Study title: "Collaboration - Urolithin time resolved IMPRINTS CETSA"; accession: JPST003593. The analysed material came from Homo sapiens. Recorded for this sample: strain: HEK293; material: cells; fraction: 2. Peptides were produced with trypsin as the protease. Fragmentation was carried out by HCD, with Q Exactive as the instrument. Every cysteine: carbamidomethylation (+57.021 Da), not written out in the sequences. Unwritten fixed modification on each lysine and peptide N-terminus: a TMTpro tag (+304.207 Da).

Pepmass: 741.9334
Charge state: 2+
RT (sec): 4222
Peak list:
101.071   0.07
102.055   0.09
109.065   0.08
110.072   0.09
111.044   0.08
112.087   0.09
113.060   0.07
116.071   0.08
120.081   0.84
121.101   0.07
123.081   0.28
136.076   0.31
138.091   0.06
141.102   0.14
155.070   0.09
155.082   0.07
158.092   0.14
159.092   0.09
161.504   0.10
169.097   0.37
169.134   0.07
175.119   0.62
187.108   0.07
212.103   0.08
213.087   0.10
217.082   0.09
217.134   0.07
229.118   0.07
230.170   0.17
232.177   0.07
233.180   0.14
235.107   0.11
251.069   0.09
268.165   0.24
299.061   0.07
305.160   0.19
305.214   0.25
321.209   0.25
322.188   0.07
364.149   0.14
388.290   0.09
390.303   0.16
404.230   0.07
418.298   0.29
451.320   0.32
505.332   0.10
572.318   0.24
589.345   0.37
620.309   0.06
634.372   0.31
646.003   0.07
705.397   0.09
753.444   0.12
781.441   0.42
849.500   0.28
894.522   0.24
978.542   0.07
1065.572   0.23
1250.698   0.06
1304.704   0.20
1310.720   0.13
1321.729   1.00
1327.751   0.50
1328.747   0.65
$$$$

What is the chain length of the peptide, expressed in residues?
A total of 10 residues.

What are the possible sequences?
LSEFIPAVFR, probability 99%

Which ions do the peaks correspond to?
102.055 -> E immonium, 112.087 -> R-NH3 immonium, 120.081 -> F immonium, 158.092 -> y1-NH3, 175.119 -> y1, 268.165 -> int PAV, 305.160 -> y2-NH3, 305.214 -> intact tag, 322.188 -> y2, 364.149 -> int SEF, 390.303 -> a1, 404.230 -> y3-NH3, 418.298 -> b1, 505.332 -> b2, 572.318 -> y5-NH3, 589.345 -> y5, 634.372 -> b3, 753.444 -> a4, 781.441 -> b4, 849.500 -> y7, 894.522 -> b5, 978.542 -> y8, 1065.572 -> y9

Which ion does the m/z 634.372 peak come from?
The signal at m/z 634.372 corresponds to b3, namely the first 3 residues (LSE), charge 1+.

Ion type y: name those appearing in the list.
y1, y2, y5, y7, y8 and y9.